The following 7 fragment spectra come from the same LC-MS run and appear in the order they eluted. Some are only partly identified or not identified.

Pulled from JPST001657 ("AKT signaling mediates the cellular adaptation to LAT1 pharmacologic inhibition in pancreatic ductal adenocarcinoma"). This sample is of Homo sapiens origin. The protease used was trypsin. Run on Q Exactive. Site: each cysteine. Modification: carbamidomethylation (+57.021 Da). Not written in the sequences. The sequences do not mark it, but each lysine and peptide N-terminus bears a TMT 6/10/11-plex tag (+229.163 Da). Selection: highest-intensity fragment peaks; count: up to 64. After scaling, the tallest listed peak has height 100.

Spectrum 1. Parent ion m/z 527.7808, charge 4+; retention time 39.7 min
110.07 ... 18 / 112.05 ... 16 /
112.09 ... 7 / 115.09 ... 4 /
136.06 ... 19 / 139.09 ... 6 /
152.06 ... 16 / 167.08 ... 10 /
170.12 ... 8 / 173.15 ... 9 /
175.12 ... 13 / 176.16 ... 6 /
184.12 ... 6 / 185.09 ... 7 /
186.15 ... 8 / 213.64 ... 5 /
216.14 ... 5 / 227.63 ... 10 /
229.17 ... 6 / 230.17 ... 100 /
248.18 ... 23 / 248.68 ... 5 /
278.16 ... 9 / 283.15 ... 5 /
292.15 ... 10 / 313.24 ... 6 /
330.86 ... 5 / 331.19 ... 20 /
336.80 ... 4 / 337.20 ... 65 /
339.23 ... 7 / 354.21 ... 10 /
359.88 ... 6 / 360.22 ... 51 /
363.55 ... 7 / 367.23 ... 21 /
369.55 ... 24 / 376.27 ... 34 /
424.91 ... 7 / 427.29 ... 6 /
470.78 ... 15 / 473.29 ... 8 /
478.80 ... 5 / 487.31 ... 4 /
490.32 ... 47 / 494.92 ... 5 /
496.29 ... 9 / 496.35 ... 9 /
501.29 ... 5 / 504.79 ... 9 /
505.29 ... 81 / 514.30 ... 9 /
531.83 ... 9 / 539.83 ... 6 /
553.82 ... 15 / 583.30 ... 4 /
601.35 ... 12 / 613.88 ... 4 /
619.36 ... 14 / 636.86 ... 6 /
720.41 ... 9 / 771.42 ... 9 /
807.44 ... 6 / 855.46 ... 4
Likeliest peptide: HSEKS[Phospho]PPSTENK (confidence 99%)
Modifications: phosphorylation on S5
Elemental formula: C79[13C]12H150N20[15N]3O31P
Calculated mass: 2107.0919 Da
Source protein: UPF0547 protein C16orf87 (C16orf87, Q6PH81)
Neutral mass: 2107.094 Da
Labelled peaks:
376.27  y1+
490.32  y2+
619.36  y3+
720.41  y4+
807.44  y5+
367.23  b1+
184.12  b1++
227.63  b2++
583.30  b3+
292.15  b3++
470.78  b4++
473.29  y2-NH3+
601.35  y3-H2O+
283.15  b3-H2O++
505.29  b5-H3PO4++
553.82  b6-H3PO4++
339.23  a1+
110.07  imm H
230.17  tag ion

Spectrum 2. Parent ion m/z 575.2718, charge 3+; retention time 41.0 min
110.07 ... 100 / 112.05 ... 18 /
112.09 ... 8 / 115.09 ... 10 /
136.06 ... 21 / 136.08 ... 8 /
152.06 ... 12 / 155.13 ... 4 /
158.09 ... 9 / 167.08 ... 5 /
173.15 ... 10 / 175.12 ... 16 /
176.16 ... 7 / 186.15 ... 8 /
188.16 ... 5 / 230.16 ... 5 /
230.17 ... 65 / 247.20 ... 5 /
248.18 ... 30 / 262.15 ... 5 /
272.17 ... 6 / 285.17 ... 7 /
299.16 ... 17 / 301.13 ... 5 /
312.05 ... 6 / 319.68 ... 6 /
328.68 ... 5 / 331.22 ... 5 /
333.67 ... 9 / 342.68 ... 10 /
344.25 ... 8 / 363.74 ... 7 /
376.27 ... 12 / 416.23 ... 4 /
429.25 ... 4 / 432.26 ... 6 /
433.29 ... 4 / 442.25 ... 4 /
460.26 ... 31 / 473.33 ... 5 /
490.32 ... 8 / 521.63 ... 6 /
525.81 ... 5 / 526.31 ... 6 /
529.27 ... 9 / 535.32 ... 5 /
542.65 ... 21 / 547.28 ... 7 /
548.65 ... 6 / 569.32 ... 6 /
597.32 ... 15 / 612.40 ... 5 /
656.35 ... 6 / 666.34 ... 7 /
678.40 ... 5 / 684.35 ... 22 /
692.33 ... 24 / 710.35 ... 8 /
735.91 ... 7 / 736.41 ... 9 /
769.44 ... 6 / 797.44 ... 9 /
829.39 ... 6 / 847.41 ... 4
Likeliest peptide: TEHSLHYSPT[Phospho]SR (confidence 50%) or TEHSLHYS[Phospho]PTSR (confidence 40%) or TEHSLHYSPTS[Phospho]R (confidence 10%)
The doubt is over which residue is modified.
Source protein: Breast cancer type 2 susceptibility protein (BRCA2, P51587)
Neutral mass: 1722.794 Da
Labelled peaks, taking the likeliest candidate:
175.12  y1+
262.15  y2+
331.22  b1+
460.26  b2+
597.32  b3+
299.16  b3++
684.35  b4+
342.68  b4++
797.44  b5+
158.09  y1-NH3+
529.27  y5-H3PO4+
692.33  y6-H3PO4+
829.39  y7-H3PO4+
442.25  b2-H2O+
666.34  b4-H2O+
333.67  b4-H2O++
432.26  a2+
569.32  a3+
656.35  a4+
769.44  a5+
301.13  HY internal
110.07  imm H
112.09  imm R-NH3
136.08  imm Y
230.17  tag ion

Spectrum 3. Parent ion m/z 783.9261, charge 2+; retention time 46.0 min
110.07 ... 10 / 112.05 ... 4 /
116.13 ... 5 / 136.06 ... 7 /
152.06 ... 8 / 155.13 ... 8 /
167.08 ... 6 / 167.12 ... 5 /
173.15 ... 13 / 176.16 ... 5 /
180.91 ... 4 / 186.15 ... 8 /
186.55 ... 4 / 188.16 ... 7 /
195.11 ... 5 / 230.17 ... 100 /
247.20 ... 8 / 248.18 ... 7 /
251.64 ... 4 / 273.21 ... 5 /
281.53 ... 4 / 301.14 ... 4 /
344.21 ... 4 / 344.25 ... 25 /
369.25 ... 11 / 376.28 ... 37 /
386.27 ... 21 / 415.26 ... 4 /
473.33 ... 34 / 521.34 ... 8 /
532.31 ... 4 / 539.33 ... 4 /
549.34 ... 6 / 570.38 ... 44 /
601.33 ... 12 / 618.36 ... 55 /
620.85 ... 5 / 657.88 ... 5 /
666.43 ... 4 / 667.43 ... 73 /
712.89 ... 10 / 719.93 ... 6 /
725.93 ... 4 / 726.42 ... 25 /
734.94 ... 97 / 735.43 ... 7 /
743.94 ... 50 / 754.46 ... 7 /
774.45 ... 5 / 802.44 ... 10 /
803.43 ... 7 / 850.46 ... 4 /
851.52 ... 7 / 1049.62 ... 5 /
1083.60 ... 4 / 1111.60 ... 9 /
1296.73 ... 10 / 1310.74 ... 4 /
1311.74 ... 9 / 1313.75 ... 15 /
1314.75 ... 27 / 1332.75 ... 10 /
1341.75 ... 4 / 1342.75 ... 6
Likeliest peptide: RYS[Phospho]PSPPPK (confidence 99%)
Modifications: phosphorylation on S3
Elemental formula: C63[13C]8H114N15[15N]2O20P
Calculated mass: 1565.8373 Da
Source protein: Serine/arginine repetitive matrix protein 1 (SRRM1, Q8IYB3)
Neutral mass: 1565.838 Da
Labelled peaks:
376.28  y1+
473.33  y2+
570.38  y3+
667.43  y4+
754.46  y5+
851.52  y6+
386.27  b1+
549.34  b2+
1083.60  y8-H3PO4+
532.31  b2-NH3+
618.36  b3-H3PO4+
802.44  b5-H3PO4+
521.34  a2+
734.94  prec-H3PO4++
167.12  PP-CO internal
195.11  PP internal
230.17  tag ion

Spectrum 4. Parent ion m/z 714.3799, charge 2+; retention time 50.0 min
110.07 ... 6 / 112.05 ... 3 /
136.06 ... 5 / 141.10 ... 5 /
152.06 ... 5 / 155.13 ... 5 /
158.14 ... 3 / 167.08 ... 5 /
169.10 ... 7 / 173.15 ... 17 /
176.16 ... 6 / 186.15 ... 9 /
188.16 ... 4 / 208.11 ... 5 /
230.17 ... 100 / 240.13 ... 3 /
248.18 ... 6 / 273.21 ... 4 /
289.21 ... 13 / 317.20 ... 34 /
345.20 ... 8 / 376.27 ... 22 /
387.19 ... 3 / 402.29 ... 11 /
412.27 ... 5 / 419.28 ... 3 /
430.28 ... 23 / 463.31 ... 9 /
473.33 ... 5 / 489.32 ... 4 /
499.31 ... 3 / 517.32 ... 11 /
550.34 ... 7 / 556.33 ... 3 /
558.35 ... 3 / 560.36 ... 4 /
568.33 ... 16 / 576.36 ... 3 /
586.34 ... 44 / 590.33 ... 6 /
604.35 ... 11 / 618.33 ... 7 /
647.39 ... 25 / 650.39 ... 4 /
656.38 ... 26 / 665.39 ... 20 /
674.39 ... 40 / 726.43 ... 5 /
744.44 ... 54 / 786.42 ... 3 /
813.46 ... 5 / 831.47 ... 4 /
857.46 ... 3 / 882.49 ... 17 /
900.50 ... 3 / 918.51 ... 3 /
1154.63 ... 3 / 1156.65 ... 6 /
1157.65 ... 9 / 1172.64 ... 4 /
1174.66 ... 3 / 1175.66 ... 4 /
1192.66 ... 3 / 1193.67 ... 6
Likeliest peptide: SLSS[Phospho]PPSSK (confidence 98%)
Modifications: phosphorylation on S4
Elemental formula: C53[13C]8H105N12[15N]2O22P
Calculated mass: 1426.7475 Da
Source protein: Nuclear factor 1 B-type (NFIB, O00712)
Neutral mass: 1426.745 Da
Labelled peaks:
376.27  y1+
463.31  y2+
550.34  y3+
647.39  y4+
744.44  y5+
317.20  b1+
430.28  b2+
517.32  b3+
726.43  y5-H2O+
813.46  y6-H3PO4+
900.50  y7-H3PO4+
412.27  b2-H2O+
499.31  b3-H2O+
586.34  b4-H3PO4+
289.21  a1+
402.29  a2+
489.32  a3+
665.39  prec-H3PO4++
230.17  tag ion

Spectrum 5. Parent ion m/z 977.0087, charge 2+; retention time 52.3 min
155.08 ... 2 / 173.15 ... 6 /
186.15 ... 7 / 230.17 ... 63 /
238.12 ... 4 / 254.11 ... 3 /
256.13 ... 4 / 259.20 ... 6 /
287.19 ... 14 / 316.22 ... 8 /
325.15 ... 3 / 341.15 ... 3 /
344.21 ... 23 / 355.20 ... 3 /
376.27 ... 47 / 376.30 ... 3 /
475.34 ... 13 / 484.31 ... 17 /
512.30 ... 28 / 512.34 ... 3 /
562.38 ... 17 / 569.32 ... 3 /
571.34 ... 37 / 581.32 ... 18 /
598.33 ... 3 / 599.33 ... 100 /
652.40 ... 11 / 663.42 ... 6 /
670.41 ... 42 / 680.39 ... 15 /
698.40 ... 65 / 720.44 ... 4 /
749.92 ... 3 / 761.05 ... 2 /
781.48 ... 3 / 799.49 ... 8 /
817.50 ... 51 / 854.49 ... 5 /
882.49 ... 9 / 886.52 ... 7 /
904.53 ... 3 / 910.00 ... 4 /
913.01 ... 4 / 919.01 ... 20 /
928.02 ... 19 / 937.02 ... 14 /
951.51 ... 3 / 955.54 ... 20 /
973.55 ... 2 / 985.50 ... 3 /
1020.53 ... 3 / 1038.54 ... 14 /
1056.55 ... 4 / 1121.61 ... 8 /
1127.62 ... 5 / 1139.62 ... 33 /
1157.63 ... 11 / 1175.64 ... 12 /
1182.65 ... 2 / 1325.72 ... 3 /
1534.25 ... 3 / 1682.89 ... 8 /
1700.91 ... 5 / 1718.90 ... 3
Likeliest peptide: GGPASVPSS[Phospho]SPGTSVK (confidence 55%) or GGPASVPSSS[Phospho]PGTSVK (confidence 40%)
The doubt is over which residue is modified.
Source protein: Cytoplasmic dynein 1 light intermediate chain 2 (DYNC1LI2, O43237)
Neutral mass: 1952.003 Da
Labelled peaks, taking the likeliest candidate:
376.27  y1+
475.34  y2+
562.38  y3+
663.42  y4+
720.44  y5+
817.50  y6+
904.53  y7+
287.19  b1+
344.21  b2+
512.30  b4+
599.33  b5+
698.40  b6+
882.49  b8+
799.49  y6-H2O+
886.52  y7-H2O+
973.55  y8-H3PO4+
1157.63  y10-H3PO4+
581.32  b5-H2O+
680.39  b6-H2O+
951.51  b9-H3PO4+
1038.54  b10-H3PO4+
259.20  a1+
316.22  a2+
484.31  a4+
571.34  a5+
670.41  a6+
854.49  a8+
928.02  prec-H3PO4++
155.08  GP internal
238.12  PAS-H2O internal
256.13  PAS internal
355.20  PASV internal
230.17  tag ion

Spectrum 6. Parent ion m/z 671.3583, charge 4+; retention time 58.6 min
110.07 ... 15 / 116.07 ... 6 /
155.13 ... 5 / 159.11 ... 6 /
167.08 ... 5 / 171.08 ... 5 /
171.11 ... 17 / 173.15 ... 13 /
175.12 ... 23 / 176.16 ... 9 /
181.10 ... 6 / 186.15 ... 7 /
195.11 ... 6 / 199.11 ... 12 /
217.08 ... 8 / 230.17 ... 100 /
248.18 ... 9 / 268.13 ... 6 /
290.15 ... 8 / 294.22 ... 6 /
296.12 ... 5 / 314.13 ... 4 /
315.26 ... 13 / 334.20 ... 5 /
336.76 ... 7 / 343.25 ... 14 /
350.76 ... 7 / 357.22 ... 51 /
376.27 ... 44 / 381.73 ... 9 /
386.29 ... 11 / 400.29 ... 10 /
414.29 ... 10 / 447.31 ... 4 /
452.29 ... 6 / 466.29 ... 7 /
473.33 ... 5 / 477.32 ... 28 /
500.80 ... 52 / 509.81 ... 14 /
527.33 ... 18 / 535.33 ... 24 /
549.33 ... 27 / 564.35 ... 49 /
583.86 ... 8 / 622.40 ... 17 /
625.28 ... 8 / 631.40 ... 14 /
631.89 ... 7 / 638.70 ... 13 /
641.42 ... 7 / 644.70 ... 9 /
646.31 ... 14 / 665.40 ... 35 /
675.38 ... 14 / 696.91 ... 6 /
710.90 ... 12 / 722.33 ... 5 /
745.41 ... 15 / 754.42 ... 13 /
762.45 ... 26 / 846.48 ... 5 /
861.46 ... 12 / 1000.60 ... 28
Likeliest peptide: IACKS[Phospho]PPPESVDTPTSTK (confidence 99%)
Modifications: phosphorylation on S5
Elemental formula: C105[13C]12H196N24[15N]3O39PS
Calculated mass: 2681.3956 Da
Source protein: Proliferation marker protein Ki-67 (MKI67, P46013)
Neutral mass: 2681.404 Da
Labelled peaks:
376.27  y1+
477.32  y2+
564.35  y3+
665.40  y4+
762.45  y5+
381.73  y5++
343.25  b1+
414.29  b2+
466.29  b4++
846.48  y6-NH3+
1000.60  b5-H3PO4+
500.80  b5-H3PO4++
549.33  b6-H3PO4++
710.90  b9-H3PO4++
754.42  b10-H3PO4++
861.46  b12-H3PO4++
315.26  a1+
386.29  a2+
171.11  TP-CO internal
181.10  TP-H2O internal
195.11  PP internal
199.11  TP internal
217.08  ES internal
296.12  PES-H2O internal
314.13  PES internal
625.28  PPESVD internal
230.17  tag ion

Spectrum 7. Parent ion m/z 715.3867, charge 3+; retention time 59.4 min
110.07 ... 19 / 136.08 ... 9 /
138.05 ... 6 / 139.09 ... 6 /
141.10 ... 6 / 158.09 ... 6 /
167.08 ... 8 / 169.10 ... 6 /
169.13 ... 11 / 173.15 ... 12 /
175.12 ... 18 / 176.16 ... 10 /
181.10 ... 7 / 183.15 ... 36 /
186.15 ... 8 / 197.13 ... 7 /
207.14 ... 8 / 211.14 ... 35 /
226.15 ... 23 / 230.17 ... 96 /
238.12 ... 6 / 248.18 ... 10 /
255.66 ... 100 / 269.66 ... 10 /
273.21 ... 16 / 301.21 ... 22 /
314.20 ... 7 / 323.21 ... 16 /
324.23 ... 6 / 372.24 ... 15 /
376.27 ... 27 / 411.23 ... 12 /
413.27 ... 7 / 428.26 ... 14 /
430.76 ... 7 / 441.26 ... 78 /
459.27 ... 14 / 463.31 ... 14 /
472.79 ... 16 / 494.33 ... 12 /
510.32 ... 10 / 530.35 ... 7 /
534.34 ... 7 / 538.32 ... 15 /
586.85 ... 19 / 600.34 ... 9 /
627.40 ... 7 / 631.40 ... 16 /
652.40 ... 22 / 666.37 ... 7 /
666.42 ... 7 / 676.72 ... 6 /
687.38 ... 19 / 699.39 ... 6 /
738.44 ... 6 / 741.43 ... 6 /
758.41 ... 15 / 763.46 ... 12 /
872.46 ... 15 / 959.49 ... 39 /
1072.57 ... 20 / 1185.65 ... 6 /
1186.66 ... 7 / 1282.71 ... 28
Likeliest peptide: DKIELDSSS[Phospho]PASK (confidence 60%) or DKIELDS[Phospho]SSPASK (confidence 15%) or DKIELDSS[Phospho]SPASK (confidence 10%)
The doubt is over which residue is modified.
Source protein: Cyclin-dependent kinase 2-interacting protein (CINP, Q9BW66)
Neutral mass: 2143.138 Da
Labelled peaks, taking the likeliest candidate:
376.27  y1+
463.31  y2+
534.34  y3+
631.40  y4+
472.79  b4++
586.85  b6++
1072.57  prec++
230.17  tag ion